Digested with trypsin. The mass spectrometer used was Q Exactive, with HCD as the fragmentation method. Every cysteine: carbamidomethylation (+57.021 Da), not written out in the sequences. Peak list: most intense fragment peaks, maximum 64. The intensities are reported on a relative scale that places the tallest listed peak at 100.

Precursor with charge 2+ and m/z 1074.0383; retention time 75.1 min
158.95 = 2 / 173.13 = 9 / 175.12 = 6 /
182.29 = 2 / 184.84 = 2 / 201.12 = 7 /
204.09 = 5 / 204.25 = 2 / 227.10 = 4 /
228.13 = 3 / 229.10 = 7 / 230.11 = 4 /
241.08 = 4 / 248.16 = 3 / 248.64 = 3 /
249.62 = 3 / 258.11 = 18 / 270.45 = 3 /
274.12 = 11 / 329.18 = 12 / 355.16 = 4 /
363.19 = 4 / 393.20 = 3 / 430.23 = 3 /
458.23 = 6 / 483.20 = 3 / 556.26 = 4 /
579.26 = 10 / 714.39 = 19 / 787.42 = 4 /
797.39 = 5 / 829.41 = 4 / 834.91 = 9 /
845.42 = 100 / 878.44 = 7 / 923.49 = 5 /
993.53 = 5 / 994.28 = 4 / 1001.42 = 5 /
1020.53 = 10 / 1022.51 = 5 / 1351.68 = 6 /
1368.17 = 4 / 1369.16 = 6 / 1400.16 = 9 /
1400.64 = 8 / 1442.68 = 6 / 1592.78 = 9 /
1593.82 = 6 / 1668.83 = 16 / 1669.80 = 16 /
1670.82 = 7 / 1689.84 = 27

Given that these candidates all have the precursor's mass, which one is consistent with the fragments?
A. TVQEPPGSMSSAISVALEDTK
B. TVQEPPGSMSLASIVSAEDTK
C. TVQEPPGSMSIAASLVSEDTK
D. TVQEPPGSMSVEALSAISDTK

Candidate C.

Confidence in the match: high, 99%
Assigned peaks:
y2 248.16
y3 363.19
y5 579.26
y8 878.44
y10 1020.53
y13 1351.68
y16 1592.78
y17 1689.84
y17^2 845.42
b2 201.12
b3 329.18
b4 458.23
a2 173.13
a4 430.23
internal EP 227.10
internal VQ 228.13
internal AAS 230.11
internal QE 258.11
internal QEP 355.16